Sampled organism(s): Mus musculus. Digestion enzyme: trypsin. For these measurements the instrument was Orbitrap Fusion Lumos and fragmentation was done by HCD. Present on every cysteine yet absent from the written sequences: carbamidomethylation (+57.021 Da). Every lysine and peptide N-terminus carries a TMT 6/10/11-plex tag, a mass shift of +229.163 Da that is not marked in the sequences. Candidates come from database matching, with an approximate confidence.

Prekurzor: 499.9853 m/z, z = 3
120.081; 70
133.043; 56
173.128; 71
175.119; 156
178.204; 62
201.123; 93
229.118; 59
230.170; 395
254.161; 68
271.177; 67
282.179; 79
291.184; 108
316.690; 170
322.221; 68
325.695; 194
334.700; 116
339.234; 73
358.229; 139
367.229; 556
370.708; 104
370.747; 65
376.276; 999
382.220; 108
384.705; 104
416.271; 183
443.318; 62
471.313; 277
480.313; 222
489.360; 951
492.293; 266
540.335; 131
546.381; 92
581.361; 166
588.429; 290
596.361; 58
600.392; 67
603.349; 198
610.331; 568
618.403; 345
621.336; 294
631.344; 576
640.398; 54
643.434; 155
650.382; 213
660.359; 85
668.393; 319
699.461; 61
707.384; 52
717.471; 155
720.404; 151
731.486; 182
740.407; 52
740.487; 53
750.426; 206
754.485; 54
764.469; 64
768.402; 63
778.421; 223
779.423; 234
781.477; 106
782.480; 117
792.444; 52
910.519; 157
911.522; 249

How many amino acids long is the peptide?
9 residues.

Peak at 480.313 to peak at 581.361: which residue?
They sit 101.048 apart, and that matches threonine (T) (residue mass 101.048).

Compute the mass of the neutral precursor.
The m/z less the proton mass (1.00728), all multiplied by 3, is 1496.934 Da.

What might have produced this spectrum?
HITSLEVIK
Match probability: 0.99

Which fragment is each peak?
376.276 = y1, 489.360 = y2, 588.429 = y3, 717.471 = y4, 367.229 = b1, 480.313 = b2, 581.361 = b3, 291.184 = b3²⁺, 668.393 = b4, 334.700 = b4²⁺, 781.477 = b5, 910.519 = b6, 699.461 = y4-H2O, 282.179 = b3-H2O²⁺, 650.382 = b4-H2O, 325.695 = b4-H2O²⁺, 339.234 = a1, 640.398 = a4, 173.128 = SL-CO internal, 201.123 = SL internal, 229.118 = EV internal, 230.170 = whole tag